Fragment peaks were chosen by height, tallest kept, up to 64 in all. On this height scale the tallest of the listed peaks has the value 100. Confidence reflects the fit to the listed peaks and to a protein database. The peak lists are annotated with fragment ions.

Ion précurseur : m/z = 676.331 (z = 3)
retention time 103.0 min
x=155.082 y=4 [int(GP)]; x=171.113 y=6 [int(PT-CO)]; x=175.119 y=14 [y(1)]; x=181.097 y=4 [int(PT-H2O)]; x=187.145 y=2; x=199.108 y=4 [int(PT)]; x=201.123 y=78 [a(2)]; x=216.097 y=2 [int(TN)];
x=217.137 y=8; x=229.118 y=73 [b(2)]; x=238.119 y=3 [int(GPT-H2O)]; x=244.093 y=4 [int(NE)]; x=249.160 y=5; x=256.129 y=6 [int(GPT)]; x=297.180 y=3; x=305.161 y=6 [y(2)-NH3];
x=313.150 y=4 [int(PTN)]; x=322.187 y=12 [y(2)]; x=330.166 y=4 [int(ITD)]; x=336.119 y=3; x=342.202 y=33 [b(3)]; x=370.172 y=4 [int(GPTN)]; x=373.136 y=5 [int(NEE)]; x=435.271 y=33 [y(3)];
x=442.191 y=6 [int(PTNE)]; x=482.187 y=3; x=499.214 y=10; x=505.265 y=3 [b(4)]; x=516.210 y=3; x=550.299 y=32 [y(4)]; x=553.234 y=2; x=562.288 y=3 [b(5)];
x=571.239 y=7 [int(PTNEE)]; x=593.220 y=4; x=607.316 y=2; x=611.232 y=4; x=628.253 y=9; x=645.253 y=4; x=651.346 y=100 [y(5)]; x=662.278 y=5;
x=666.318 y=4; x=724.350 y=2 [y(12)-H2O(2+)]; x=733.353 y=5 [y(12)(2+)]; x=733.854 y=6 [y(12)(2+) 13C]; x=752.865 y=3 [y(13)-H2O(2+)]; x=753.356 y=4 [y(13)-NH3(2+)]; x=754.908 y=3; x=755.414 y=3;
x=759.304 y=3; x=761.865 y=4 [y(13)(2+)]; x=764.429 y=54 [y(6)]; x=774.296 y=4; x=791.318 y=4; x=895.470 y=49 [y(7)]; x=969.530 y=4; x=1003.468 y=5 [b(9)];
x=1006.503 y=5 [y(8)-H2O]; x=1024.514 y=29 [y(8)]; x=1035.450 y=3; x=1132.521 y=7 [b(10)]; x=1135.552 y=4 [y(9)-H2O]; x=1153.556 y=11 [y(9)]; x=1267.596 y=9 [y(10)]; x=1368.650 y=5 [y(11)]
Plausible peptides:
- DLLYGPTNEEMITDIFR 99%
Chemical formula: C90H139N21O30S
Monoisotopic mass: 2025.9717 Da
Explained intensity: 87%
Cleavages seen: 15 of 16
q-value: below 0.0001
Protein match: Proline--tRNA ligase (proS, A1B1L0)
Position in protein: 103-119
Protein's organism: Paracoccus denitrificans
Precursor neutral mass: 2025.971 Da

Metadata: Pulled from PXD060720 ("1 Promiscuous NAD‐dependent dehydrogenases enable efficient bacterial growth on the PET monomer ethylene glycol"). The sample is from Paracoccus denitrificans SD1. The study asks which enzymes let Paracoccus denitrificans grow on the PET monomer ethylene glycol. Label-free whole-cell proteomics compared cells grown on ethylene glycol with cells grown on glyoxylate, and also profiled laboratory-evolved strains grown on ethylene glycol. Conditions of this sample: material: cells. Digestion was done with trypsin. Setup: Orbitrap Exploris 480, HCD.